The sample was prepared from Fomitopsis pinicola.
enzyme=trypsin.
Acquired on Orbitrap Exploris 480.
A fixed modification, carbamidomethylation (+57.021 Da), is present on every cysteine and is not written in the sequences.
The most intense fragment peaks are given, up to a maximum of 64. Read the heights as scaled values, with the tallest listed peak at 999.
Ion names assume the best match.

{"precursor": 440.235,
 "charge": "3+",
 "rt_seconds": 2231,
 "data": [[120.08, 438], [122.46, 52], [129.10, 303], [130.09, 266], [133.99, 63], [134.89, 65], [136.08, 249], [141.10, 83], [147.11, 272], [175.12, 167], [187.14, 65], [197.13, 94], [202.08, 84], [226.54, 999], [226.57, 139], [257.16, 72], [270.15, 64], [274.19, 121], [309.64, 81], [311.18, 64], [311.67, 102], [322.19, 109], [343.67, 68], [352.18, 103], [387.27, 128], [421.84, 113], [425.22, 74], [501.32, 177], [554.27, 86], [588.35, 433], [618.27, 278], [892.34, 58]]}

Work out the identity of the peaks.
ion	m/z
y1	175.12
y2-NH3	257.16
y2	274.19
b5++	309.64
y3	387.27
y4	501.32
b5-CH4SO	554.27
y5	588.35
b5	618.27

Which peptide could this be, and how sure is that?
AM(ox)RNELSNLVR
Confidence: 99%
Other candidates: none

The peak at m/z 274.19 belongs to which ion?
That peak, m/z 274.19, is y2: the last 2 residues (VR), charge 1+.

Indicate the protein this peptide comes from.
UTP--glucose-1-phosphate uridylyltransferase (DAEQUDRAFT_746245, A0A165NMU1, Daedalea quercina), residues 36 to 46; number of other genes with the same peptide: 1.

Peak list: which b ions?
b5.

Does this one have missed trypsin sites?
1 (after R3).